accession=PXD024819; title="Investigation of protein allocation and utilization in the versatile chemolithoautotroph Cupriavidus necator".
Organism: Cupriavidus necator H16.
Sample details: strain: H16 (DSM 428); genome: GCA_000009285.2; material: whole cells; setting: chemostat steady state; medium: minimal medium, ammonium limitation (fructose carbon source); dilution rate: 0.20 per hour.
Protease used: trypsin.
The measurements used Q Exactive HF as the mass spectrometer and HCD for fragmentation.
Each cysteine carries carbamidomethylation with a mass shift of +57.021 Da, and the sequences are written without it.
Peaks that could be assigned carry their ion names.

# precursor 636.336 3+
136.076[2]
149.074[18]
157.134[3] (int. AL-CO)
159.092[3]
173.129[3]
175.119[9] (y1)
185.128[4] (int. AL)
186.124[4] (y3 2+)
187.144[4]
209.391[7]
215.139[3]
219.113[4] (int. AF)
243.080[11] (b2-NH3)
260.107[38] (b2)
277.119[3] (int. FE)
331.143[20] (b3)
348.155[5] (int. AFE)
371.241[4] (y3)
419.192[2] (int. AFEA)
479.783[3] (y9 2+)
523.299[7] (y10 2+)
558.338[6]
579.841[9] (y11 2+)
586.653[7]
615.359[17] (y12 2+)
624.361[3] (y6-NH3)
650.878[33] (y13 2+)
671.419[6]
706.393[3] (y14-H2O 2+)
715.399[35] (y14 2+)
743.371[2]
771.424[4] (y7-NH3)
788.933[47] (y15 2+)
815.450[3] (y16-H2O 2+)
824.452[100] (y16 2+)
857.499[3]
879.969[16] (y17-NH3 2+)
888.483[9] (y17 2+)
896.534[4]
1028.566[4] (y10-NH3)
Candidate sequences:
- MQAFEAALSGLFGGRPVR, probability 99%
Mods: none | Formula: C85H135N25O23S | Theoretical neutral mass: 1905.9883 Da | Share of listed intensity explained: 85% | Backbone bonds with an ion: 11 of 17 | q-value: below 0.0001 | Species: Cupriavidus necator | Precursor neutral mass: 1905.986 Da